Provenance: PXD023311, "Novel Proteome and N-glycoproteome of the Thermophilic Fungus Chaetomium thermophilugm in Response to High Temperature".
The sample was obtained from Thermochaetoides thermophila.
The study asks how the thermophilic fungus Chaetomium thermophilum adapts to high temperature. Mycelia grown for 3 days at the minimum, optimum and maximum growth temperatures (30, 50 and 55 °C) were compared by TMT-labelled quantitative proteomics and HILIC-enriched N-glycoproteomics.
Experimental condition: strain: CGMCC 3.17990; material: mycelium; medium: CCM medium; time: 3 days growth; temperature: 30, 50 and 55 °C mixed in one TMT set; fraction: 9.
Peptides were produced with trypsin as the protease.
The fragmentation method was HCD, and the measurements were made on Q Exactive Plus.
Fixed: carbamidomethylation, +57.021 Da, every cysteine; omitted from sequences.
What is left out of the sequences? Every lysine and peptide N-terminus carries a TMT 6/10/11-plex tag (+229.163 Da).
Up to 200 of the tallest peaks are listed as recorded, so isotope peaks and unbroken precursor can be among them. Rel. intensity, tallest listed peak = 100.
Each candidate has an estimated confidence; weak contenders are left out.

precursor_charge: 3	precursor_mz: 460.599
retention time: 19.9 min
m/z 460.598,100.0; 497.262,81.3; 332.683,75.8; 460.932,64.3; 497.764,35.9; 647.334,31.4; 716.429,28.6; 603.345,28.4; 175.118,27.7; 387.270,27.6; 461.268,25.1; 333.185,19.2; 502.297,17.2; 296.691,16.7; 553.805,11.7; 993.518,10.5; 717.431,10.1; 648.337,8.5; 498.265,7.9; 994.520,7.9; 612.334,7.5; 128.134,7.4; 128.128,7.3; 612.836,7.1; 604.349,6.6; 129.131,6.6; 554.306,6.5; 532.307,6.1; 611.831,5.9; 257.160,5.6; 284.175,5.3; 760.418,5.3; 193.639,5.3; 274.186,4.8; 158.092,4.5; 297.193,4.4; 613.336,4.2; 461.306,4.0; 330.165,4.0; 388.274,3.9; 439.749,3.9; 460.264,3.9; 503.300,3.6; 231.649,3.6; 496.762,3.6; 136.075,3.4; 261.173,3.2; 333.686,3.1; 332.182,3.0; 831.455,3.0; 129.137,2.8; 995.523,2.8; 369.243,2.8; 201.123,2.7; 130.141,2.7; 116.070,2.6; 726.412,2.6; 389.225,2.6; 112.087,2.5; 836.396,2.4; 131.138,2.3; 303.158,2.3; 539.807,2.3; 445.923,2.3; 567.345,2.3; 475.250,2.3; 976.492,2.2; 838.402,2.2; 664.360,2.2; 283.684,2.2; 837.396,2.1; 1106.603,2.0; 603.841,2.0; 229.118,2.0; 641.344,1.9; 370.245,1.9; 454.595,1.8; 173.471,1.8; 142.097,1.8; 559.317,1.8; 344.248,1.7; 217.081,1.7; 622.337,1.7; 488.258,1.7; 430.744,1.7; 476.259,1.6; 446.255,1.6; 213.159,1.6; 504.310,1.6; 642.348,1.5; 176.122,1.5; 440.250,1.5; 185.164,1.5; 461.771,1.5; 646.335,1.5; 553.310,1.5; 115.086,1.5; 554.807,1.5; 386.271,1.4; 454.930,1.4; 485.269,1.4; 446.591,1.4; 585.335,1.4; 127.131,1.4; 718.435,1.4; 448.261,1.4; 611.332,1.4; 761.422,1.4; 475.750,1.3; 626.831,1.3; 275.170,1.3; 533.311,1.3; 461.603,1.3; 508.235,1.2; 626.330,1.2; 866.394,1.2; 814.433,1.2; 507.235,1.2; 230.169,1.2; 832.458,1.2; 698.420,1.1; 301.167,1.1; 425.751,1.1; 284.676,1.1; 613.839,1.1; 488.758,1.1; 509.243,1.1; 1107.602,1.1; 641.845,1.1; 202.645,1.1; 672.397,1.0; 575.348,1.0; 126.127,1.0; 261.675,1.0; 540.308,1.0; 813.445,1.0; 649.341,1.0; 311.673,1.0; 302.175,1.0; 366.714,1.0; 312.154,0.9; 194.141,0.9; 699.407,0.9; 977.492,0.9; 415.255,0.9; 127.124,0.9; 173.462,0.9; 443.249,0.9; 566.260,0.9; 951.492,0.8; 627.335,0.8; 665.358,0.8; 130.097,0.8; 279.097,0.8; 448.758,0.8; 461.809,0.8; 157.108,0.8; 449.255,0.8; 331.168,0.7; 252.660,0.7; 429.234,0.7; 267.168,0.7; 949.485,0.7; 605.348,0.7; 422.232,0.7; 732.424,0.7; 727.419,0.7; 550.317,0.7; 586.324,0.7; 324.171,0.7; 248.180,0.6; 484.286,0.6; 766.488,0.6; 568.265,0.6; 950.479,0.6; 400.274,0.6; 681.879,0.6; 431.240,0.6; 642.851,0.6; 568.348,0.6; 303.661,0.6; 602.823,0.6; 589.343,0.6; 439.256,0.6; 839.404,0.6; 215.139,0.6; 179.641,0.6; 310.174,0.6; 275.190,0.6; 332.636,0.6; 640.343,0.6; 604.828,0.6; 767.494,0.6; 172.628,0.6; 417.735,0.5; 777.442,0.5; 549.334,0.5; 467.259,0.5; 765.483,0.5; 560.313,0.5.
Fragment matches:
- y1 +R, 175.118
- y2 +V, 274.186
- y3 +I, 387.270
- y4 +D, 502.297
- y5 +T, 603.345
- y5(2+), 302.175
- y6 +I, 716.429
- y7 +D, 831.455
- b1 +R, 386.271
- b1(2+), 193.639
- b2 +Y, 549.334
- b2(2+), 275.170
- b3 +D, 664.360
- b3(2+), 332.683
- b4 +I, 777.442
- b4(2+), 389.225
- b5(2+) +T, 439.749
- b6 +D, 993.518
- b6(2+), 497.262
- b7 +I, 1106.603
- b7(2+), 553.805
- y1-H2O, 157.108
- y1-NH3, 158.092
- y2-NH3, 257.160
- y4-H2O, 484.286
- y4-NH3, 485.269
- y5-H2O, 585.335
- y5-NH3, 586.324
- y6-H2O, 698.420
- y6-NH3, 699.407
- y7-H2O, 813.445
- y7-NH3, 814.433
- b2-NH3, 532.307
- b3-NH3, 647.334
- b3-NH3(2+), 324.171
- b4-NH3, 760.418
- b5-H2O(2+), 430.744
- b5-NH3(2+), 431.240
- b6-NH3, 976.492
- b6-H2O(2+), 488.258
- precursor-H2O(3+), 454.595
- precursor(3+), 460.598
- int. IV-CO, 185.164
- int. DI-CO, 201.123
- int. IV, 213.159
- int. IT, 215.139
- int. TD, 217.081
- int. DI, 229.118
- int. YD, 279.097
- int. DIT-H2O, 312.154
- int. DIT, 330.165
- int. TDIV, 429.234
- int. ITDI, 443.249
- imm(R-NH3), 112.087
- imm(Y), 136.075
- whole tag, 230.169
- reporter ion, 126.127
- reporter ion, 127.124
- reporter ion, 127.131
- reporter ion, 128.128
- reporter ion, 128.134
- reporter ion, 129.131
- reporter ion, 129.137
- reporter ion, 130.141
- reporter ion, 131.138
- y1 isotope, 176.122
- b1(2+) isotope, 194.141
- y2 isotope, 275.190
- int. DIT isotope, 331.168
- b3(2+) isotope, 333.185
- b3(2+) 2nd isotope, 333.686
- y3 isotope, 388.274
- b5(2+) isotope, 440.250
- precursor-H2O(3+) isotope, 454.930
- precursor(3+) isotope, 460.932
- precursor(3+) 2nd isotope, 461.268
- precursor(3+) 3rd isotope, 461.603
- b6-H2O(2+) isotope, 488.758
- b6(2+) isotope, 497.764
- b6(2+) 2nd isotope, 498.265
- y4 isotope, 503.300
- b2-NH3 isotope, 533.311
- b7(2+) isotope, 554.306
- b7(2+) 2nd isotope, 554.807
- y5 isotope, 604.349
- y5 2nd isotope, 605.348
- b3-NH3 isotope, 648.337
- b3-NH3 2nd isotope, 649.341
- b3 isotope, 665.358
- y6 isotope, 717.431
- y6 2nd isotope, 718.435
- b4-NH3 isotope, 761.422
- y7 isotope, 832.458
- b6-NH3 isotope, 977.492
- b6 isotope, 994.520
- b6 2nd isotope, 995.523
- b7 isotope, 1107.602
Best hit: RYDITDIVR
Match confidence: confident, 99%
Modifications: only the fixed ones
Chemical formula: C58[13C]4H103N16[15N]O18
Explained intensity: 81%
Neutral mass: 1378.775 Da
Residues whose order the peaks leave open: none